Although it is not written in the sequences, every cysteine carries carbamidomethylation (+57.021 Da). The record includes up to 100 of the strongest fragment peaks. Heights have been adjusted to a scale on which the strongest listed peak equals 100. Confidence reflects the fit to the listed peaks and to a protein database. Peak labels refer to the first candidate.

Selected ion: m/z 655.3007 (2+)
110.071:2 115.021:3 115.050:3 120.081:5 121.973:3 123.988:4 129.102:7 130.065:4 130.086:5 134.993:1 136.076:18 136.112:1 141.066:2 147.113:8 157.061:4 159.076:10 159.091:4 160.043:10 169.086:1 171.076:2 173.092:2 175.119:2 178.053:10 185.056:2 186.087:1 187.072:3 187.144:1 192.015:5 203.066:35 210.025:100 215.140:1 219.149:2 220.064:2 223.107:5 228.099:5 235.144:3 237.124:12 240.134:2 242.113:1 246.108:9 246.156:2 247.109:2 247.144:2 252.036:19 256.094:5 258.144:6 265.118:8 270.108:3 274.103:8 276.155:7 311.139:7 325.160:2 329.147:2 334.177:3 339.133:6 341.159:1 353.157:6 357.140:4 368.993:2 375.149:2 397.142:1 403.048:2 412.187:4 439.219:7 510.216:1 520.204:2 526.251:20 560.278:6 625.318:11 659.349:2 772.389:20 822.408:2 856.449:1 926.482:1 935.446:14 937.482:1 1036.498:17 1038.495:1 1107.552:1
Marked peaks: 147.113 y1, 276.155 y2, 439.219 y3, 526.251 y4, 625.318 y5, 772.389 y6, 935.446 y7, 1036.498 y8, 203.066 b2, 274.103 b3, 375.149 b4, 129.102 y1-18, 130.086 y1-17, 258.144 y2-18, 185.056 b2-18, 256.094 b3-18, 357.140 b4-18, 520.204 b5-18, 246.108 a3, 334.177 FVS internal, 412.187 TYF internal, 120.081 immonium F, 136.076 immonium Y
Shortlist:
#1 SN[Deamidated]ATYFVSYEK (0.98)
Mods: deamidation on N2
Formula: C60H84N12O21
Calculated monoisotopic mass: 1308.5874 Da
Precursor error: -0.4 ppm
Bonds covered: 9 of 10
Neutral mass: 1308.587 Da

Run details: Source organism: Synechococcus elongatus PCC 7942 = FACHB-805. Sample conditions: strain: PCC 7942; material: cells; genotype: sucrose export strain (CscB-SPS); extract: streptavidin-enriched biotinylated proteins; comparison: CikB-APEX2 bait versus parent strain without fusion. Proteolytic enzyme: trypsin. Instrument: Q Exactive. The peak lists were processed by MaxQuant, which moves fragments of known charge to their 1+ m/z.